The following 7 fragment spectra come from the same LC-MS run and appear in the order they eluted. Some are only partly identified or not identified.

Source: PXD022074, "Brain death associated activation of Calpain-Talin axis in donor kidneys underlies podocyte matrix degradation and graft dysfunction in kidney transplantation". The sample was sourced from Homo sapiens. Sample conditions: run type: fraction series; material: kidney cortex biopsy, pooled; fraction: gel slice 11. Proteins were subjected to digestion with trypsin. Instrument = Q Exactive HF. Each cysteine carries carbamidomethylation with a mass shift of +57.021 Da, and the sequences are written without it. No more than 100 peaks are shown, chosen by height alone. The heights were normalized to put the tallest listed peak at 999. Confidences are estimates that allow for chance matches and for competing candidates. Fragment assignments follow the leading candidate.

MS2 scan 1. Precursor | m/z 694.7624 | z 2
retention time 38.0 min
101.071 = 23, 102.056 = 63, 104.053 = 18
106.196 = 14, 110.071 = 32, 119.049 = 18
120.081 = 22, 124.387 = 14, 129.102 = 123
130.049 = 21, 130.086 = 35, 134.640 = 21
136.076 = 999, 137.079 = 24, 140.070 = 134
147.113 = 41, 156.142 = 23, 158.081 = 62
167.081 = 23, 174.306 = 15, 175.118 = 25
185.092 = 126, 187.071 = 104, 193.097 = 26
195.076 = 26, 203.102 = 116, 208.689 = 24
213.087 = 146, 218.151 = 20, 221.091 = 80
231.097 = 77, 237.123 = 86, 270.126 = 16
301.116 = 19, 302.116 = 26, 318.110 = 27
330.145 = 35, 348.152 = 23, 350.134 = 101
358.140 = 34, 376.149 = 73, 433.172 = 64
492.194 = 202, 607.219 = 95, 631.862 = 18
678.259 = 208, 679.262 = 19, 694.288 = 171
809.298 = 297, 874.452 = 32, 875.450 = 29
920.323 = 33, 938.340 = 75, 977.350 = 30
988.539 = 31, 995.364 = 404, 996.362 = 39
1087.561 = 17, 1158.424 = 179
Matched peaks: no ion series assigned
Candidate peptides: unassigned

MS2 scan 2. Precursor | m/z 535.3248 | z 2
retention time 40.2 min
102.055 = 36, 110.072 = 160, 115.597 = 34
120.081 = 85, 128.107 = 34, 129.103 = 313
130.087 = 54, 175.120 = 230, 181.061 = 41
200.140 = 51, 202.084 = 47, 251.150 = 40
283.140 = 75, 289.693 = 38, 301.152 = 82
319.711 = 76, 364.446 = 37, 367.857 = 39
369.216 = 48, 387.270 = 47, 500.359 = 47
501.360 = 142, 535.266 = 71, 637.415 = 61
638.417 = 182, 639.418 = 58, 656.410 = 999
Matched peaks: no ion series assigned
Candidate peptides: not identified

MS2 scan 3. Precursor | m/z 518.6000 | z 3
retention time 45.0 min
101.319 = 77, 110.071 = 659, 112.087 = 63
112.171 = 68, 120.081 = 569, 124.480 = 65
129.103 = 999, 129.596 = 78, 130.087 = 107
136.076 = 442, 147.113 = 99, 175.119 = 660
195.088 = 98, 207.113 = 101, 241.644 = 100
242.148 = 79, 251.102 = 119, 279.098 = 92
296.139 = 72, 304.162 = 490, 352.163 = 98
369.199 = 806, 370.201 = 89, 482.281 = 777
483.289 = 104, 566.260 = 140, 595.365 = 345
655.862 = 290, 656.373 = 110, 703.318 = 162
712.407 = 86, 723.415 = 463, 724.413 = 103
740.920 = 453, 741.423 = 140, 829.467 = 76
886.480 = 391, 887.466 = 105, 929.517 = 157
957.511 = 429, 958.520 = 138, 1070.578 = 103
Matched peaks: no ion series assigned
Candidate peptides: unknown
Part of the spectrum fits: AGLLRPDYALLGHR [z=3] - y1 175.12, b3 242.15, y3 369.20, y4 482.28, y5 595.37, b7 723.42, y7 829.47, b8 886.48, b9 957.51

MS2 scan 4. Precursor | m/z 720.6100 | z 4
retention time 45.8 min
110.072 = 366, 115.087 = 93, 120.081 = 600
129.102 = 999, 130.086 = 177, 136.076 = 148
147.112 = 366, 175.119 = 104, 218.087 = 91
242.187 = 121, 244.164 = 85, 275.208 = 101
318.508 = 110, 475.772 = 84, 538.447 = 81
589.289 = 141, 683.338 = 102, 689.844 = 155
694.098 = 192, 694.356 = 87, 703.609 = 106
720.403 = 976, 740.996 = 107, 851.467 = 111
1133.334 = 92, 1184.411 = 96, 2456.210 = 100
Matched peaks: no ion series assigned
Candidate peptides: none found

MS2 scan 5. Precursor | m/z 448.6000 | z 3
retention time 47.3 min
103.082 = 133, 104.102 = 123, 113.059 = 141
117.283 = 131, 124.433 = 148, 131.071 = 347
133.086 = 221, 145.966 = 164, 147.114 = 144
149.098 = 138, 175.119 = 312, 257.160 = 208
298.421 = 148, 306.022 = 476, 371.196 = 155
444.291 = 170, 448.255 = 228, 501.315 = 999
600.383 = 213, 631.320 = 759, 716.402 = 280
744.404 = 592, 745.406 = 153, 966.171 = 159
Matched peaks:
175.12  y1
444.29  y4
501.32  y5
600.38  y6
631.32  b5
744.40  b6
257.16  y2-17
745.41  b6 iso1
Candidate peptides:
1. DVRPYIVGAVVR, 90%
Precursor mass error: +4.5 ppm

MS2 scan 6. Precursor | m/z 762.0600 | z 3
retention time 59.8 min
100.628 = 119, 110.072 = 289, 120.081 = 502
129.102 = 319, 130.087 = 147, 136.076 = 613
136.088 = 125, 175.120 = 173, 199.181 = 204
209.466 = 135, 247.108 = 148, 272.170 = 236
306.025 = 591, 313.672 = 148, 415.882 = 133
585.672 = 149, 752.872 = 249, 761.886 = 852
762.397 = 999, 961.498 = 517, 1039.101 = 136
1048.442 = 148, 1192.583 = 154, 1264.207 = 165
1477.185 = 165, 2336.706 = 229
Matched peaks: no ion series assigned
Candidate peptides: no peptide assigned

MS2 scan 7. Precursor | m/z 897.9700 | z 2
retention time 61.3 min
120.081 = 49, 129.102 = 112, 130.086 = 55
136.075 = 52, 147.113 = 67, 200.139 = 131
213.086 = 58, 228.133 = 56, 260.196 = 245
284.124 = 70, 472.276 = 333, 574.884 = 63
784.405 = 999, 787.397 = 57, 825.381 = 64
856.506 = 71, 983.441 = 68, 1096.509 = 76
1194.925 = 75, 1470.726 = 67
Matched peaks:
147.11  y1
260.20  y2
472.28  y4
856.51  y8
1470.73  y13
784.41  y14^2
228.13  b2
129.10  y1-18
130.09  y1-17
200.14  a2
213.09  internal PD
Candidate peptides:
1. NLPPEEQMISALPDIK, 90%
Precursor mass error: +1.2 ppm